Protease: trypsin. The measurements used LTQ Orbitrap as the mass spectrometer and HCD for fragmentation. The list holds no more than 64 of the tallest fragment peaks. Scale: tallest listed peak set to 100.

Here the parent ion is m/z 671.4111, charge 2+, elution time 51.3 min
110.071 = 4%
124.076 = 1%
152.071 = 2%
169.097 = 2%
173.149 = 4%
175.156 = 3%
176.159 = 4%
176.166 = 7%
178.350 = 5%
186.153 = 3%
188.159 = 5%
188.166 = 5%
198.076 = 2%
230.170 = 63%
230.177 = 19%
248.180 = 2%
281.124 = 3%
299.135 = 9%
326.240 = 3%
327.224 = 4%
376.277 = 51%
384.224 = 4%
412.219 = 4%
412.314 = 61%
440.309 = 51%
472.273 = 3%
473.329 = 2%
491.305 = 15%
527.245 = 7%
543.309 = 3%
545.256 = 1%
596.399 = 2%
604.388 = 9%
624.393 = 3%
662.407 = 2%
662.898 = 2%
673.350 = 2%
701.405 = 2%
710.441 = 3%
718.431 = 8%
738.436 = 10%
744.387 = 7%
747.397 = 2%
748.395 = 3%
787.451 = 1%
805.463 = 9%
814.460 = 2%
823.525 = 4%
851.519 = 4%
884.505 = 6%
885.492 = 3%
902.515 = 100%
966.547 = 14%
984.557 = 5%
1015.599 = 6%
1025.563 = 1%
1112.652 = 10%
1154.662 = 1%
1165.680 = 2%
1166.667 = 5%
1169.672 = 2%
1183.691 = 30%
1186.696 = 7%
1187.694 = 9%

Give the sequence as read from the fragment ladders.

The neutral mass is 1340.808 Da for the 2+ precursor at m/z 671.4111.

From a start of water plus a proton (19.018), the y ions read from the C-terminal end:
y1 376.277: +357.259 = K(+229.16)
y2 491.305: +115.028 = D
y3 604.388: +113.083 = L/I
y4 718.431: +114.043 = N
y5 805.463: +87.032 = S
y6 902.515: +97.052 = P
y7 1015.599: +113.084 = L/I
Last y ion to MH+: 326.22 = P with the terminal +229.16

b ladder, starting at 1.007 for a proton, read from the N-terminus:
b1 327.224: +326.217 = P with the terminal +229.16
b2 440.309: +113.085 = L/I
b4 624.393: +184.084 = possibly P + S
b5 738.436: +114.043 = N
b6 851.519: +113.083 = L/I
b7 966.547: +115.028 = D
Final b -> MH+ less water: 357.26 = K(+229.16)

matched_peptide = [TMT6plex]-PIPSNIDK[TMT6plex]; calculated_mass = 1340.807 Da. These steps cannot tell L from I.

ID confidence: almost certain, 99%
Matched peaks: 376.28 y1 +K[TMT6plex] | 491.31 y2 +D | 604.39 y3 +I | 718.43 y4 +N | 805.46 y5 +S | 902.52 y6 +P | 1015.60 y7 +I | 327.22 b1 +[TMT6plex]-P | 440.31 b2 +I | 624.39 b4 +PS | 738.44 b5 +N | 851.52 b6 +I | 966.55 b7 +D | 701.41 y4-NH3 | 787.45 y5-H2O | 884.51 y6-H2O | 885.49 y6-NH3 | 412.31 a2 | 596.40 a4 | 710.44 a5 | 823.53 a6 | 662.41 p-H2O++ | 662.90 p-NH3++ | 281.12 internal PSN-H2O | 299.14 internal PSN | 412.22 internal IPSN | 527.25 internal PSNID | 230.17 tag ion